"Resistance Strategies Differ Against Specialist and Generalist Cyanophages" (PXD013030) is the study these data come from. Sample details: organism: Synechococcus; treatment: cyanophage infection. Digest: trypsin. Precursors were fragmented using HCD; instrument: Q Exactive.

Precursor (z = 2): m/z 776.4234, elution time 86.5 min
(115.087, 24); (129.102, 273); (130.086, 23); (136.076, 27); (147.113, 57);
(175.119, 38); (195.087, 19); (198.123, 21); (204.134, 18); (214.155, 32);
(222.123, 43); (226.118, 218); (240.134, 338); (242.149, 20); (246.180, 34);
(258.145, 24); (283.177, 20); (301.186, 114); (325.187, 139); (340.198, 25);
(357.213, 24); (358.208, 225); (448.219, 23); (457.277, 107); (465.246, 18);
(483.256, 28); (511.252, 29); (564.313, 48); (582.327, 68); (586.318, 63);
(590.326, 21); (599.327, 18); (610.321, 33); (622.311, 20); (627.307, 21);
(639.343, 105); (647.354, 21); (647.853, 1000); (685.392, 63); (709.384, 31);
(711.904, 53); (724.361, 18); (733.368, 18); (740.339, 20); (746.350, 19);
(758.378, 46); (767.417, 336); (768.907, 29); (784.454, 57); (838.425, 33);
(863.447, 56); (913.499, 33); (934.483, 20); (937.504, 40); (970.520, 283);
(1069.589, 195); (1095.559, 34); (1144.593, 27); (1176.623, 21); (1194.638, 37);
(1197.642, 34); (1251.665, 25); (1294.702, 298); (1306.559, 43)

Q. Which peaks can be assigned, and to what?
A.
647.853 → y13++
240.134 → b2-H2O+
767.417 → parent-H2O++
1294.702 → y13+
970.520 → y10+
129.102 → y1-H2O+
358.208 → y4+
226.118 → int. PQ
1069.589 → y11+
325.187 → int. PQV
301.186 → y3+
457.277 → y5+
639.343 → b6+
582.327 → b5+
685.392 → y7+
586.318 → y6+
147.113 → y1+
784.454 → y8+
711.904 → y14++
564.313 → b5-H2O+
1194.638 → b11+
1095.559 → b10+
1197.642 → y12+
610.321 → int. PQVGEV
913.499 → y9+
511.252 → int. PQVGE
483.256 → b4+
340.198 → y4-H2O+
1251.665 → b12+
258.145 → b2+
130.086 → y1-NH3+
198.123 → int. PQ-CO
590.326 → y12-H2O++
1176.623 → b11-H2O+
283.177 → y3-H2O+
465.246 → b4-H2O+
599.327 → y12++
204.134 → y2+

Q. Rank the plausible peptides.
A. EKPQVGEVVQ[Deamidated]VGPGK 99%

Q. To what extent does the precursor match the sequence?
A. Calculation gives m/z 776.4225, hence an error of +1.2 ppm.